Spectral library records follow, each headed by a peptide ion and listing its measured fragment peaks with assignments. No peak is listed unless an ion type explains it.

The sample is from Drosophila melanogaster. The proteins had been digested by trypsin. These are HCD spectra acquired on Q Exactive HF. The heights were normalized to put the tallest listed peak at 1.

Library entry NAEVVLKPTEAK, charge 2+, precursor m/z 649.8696
102.056/0.21 imm(E)
129.103/0.33 y1-H2O
130.086/0.14 y1-NH3
147.113/0.22 y1
158.093/0.52 a2
169.061/0.14 b2-NH3
186.087/1.00 b2
200.140/0.03 y2-H2O
201.088/0.04 int. AE
201.124/0.08 y2-NH3
218.150/0.32 y2
229.119/0.07 int. EV
242.185/0.11 int. LK
298.104/0.07 b3-NH3
300.154/0.08 int. AEV
310.140/0.04 int. PTE-H2O
315.130/0.86 b3
328.149/0.04 int. PTE
328.188/0.08 int. EVV
396.191/0.03 b4-H2O
397.173/0.11 b4-NH3
399.188/0.08 int. PTEA
414.198/0.45 b4
443.274/0.08 y8^2+
492.808/0.10 y9^2+
496.241/0.04 b5-NH3
513.268/0.17 b5
527.283/0.19 y5-H2O
545.294/0.91 y5
557.331/0.13 y10^2+
592.851/0.08 y11^2+
626.348/0.04 b6
641.355/0.03 prec-NH3^2+
655.377/0.03 y6-H2O
673.389/0.37 y6
768.460/0.07 y7-H2O
786.472/0.53 y7
885.540/0.67 y8
984.610/0.41 y9
1113.645/0.20 y10
Reliability: near certain, 99%

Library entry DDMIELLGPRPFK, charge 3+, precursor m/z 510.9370
120.081/0.32 imm(F)
129.103/0.22 y1-H2O
130.087/0.11 y1-NH3
147.113/0.22 y1
203.067/0.31 a2
215.139/0.50 int. IE-CO
217.138/0.39 int. MI-CO
225.123/0.08 int. IE-H2O
231.062/0.35 b2
243.134/0.57 int. IE
245.130/0.08 int. MI
344.091/0.06 b3-H2O
351.208/0.09 y6^2+
356.219/0.18 int. IEL
362.097/0.08 b3
374.174/0.10 int. MIE
407.751/0.10 y7^2+
464.294/0.06 y8^2+
519.809/0.20 y9-H2O^2+
528.819/0.10 y9^2+
585.357/0.10 y10^2+
644.388/0.27 y5
701.408/1.00 y6
814.491/0.61 y7
927.578/0.27 y8
1056.612/0.21 y9
Reliability: near certain, 99%

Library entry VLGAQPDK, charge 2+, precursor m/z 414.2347
70.066/0.09 imm(P)
72.082/1.00 imm(V)
84.045/0.07 imm(Q-NH3)
84.081/0.09 imm(K-NH3)
86.097/0.73 imm(L/I)
101.071/0.13 imm(Q)
129.103/0.11 y1-H2O
147.113/0.06 y1
185.165/0.59 a2
213.160/0.08 b2
262.139/0.06 y2
359.192/0.39 y3
615.311/0.15 y6
Reliability: very likely, 90%

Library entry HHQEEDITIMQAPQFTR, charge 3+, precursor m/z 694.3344
175.119/0.18 y1
226.119/0.09 int. PQ
260.108/0.12 int. MQ
275.126/0.14 b2
276.167/0.74 y2
324.677/0.14 y5^2+
388.652/0.20 b6^2+
423.233/0.07 y3
445.193/0.07 b7^2+
486.713/0.56 b8-H2O^2+
495.717/0.17 b8^2+
543.253/0.06 b9-H2O^2+
631.322/0.07 y5-NH3
648.347/1.00 y5
719.385/0.51 y6
776.295/0.31 b6
830.420/0.13 y7-NH3
847.444/0.53 y7
889.385/0.16 b7
972.419/0.51 b8-H2O
978.483/0.44 y8
990.427/0.20 b8
1085.503/0.11 b9-H2O
1091.575/0.10 y9
1103.519/0.14 b9
1234.554/0.05 b10
Reliability: near certain, 99%

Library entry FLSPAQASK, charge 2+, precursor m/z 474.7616
70.066/0.12 imm(P)
84.045/0.04 imm(Q-NH3)
84.081/0.05 imm(K-NH3)
86.097/0.52 imm(L/I)
101.072/0.04 imm(Q)
120.081/1.00 imm(F)
129.103/0.09 y1-H2O
130.087/0.05 y1-NH3
147.113/0.07 y1
157.097/0.02 int. SP-CO
169.098/0.01 int. PA
185.092/0.04 int. SP
201.124/0.07 int. LS
233.165/0.84 a2
234.145/0.04 y2
261.160/0.24 b2
297.155/0.07 int. PAQ
301.169/0.12 y6^2+
305.183/0.07 y3
335.681/0.02 y7-H2O^2+
344.687/0.04 y7^2+
348.194/0.04 b3
368.193/0.04 int. PAQA
384.187/0.06 int. SPAQ
415.229/0.02 y4-H2O
416.215/0.02 y4-NH3
433.240/0.08 y4
455.224/0.10 int. PAQAS
504.275/0.10 y5
601.332/0.27 y6
670.353/0.04 y7-H2O
688.364/0.40 y7
698.355/0.02 b7-NH3
801.455/0.04 y8
Reliability: near certain, 99%